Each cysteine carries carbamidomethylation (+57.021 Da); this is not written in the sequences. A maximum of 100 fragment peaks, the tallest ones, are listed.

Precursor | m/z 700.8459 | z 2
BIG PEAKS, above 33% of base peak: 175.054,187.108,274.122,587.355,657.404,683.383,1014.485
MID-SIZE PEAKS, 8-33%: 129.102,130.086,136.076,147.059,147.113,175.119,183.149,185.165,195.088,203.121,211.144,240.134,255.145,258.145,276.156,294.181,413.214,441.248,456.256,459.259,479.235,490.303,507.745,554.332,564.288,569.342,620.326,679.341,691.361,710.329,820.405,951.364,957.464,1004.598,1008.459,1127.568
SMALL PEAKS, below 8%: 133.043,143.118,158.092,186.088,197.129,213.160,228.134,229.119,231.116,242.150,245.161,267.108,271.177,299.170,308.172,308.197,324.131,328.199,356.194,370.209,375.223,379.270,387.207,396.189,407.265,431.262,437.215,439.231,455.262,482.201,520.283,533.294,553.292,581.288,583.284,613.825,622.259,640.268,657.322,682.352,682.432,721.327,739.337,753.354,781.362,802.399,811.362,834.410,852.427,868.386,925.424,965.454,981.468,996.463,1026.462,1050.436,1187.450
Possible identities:
* (+43.01)-MVLGHEASGTVEK: 99%
Monoisotopic mass: 1399.6766 Da
Matched intensity: 42%
Bonds covered: 12 of 12
Precursor neutral mass: 1399.677 Da
Residues whose order the peaks leave open: none
Fragment annotation: {"y1-H2O": 129.102, "y1-NH3": 130.086, "a1": 147.059, "y1": 147.113, "b1": 175.054, "y2-H2O": 258.145, "b2": 274.122, "y2": 276.156, "internal LGH": 308.172, "internal GHE": 324.131, "y3": 375.223, "b3": 387.207, "internal LGHE": 437.215, "y9++": 479.235, "y10++": 507.745, "y5": 533.294, "a5": 553.292, "y11++": 564.288, "b5": 581.288, "y12++": 613.825, "y6": 620.326, "y7": 691.361, "b6": 710.329, "b7": 781.362, "y8-H2O": 802.399, "y8": 820.405, "b9": 925.424, "y9": 957.464, "b10-H2O": 1008.459, "y10": 1014.485, "b10": 1026.462, "y11": 1127.568}

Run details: This one is from Homo sapiens. Sample details: clinical group: histologically normal; time: adult; material: CD4+ T cells; extract: basic reversed-phase peptide fractionation; method: basic reversed-phase fractionation, LTQ Orbitrap Elite; fraction: 16. Method used for fragmentation: HCD.